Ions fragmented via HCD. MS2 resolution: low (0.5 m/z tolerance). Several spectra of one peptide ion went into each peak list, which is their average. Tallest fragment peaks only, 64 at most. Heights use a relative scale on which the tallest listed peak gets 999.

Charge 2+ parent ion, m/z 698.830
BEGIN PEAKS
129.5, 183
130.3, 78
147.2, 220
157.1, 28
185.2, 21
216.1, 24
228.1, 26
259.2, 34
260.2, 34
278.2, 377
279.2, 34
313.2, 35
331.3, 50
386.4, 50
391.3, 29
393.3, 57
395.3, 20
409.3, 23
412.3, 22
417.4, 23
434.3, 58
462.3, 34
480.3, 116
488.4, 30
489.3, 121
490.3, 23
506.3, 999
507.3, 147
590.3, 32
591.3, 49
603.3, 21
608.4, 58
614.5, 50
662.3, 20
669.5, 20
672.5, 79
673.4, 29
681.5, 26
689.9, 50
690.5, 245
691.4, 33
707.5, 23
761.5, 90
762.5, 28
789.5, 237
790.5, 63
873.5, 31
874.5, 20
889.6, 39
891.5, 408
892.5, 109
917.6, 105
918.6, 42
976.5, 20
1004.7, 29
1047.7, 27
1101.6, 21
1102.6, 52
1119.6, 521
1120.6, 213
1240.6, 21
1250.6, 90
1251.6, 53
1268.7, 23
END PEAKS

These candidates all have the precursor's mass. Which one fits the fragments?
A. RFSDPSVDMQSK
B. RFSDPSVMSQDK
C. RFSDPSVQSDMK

C, sequence RFSDPSVQSDMK. Tally of matched b and y ions: 12 for A, 12 for B and 18 for C.

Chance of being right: 99%
Assignments: 147.2: y1; 260.2: y2-H2O; 278.2: y2; 391.3: b3; 393.3: y3; 462.3: y4-H2O; 480.3: y4; 488.4: b4-H2O; 489.3: b4-NH3; 490.3: b4-NH3 isotope; 506.3: b4; 507.3: b4 isotope; 590.3: y5-H2O; 591.3: y5-NH3; 603.3: b5; 608.4: y5; 672.5: b6-H2O; 689.9: precursor-H2O++; 707.5: y6; 761.5: a7; 789.5: b7; 790.5: b7 isotope; 873.5: y8-H2O; 889.6: a8; 891.5: y8; 892.5: y8 isotope; 917.6: b8; 918.6: b8 isotope; 976.5: a9; 1004.7: b9; 1101.6: b10-H2O; 1102.6: b10-NH3; 1119.6: b10; 1120.6: b10 isotope; 1240.6: y11; 1250.6: b11; 1251.6: b11 isotope